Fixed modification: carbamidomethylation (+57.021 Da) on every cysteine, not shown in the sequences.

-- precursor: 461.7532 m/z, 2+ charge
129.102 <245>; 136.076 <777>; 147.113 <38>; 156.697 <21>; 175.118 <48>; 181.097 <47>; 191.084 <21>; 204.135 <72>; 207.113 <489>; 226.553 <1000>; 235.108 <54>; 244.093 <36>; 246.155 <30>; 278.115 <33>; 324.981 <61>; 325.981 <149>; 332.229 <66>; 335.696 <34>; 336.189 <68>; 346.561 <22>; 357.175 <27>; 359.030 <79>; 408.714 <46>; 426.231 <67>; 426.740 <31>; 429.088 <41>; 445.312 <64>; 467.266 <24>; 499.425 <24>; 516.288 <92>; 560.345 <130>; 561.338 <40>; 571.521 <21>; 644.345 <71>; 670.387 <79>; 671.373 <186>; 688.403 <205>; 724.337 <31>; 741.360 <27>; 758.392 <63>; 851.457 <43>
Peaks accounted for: 129.10: y1-H2O, 136.08: imm(Y), 147.11: y1, 204.14: y2, 207.11: a2, 235.11: b2, 244.09: int QD, 332.23: y3, 335.70: y6-H2O²⁺, 336.19: y6-NH3²⁺, 357.18: int QDL, 426.23: y7²⁺, 445.31: y4, 560.35: y5, 670.39: y6-H2O, 671.37: y6-NH3, 688.40: y6, 758.39: b7-H2O, 851.46: y7
Match: AYQDLKGK
Conf.: firm
Theoretical neutral mass: 921.4920 Da | Mass error: -0.1 ppm | Bonds covered: 7 of 7 | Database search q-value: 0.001 | Precursor neutral mass: 921.492 Da

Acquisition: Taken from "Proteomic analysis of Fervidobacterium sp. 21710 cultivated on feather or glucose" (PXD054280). Recorded for this sample: organism: Fervidobacterium sp; strain: DSM 21710; genome: CP126500. The digest was prepared with trypsin. Data were collected on Orbitrap Exploris 480.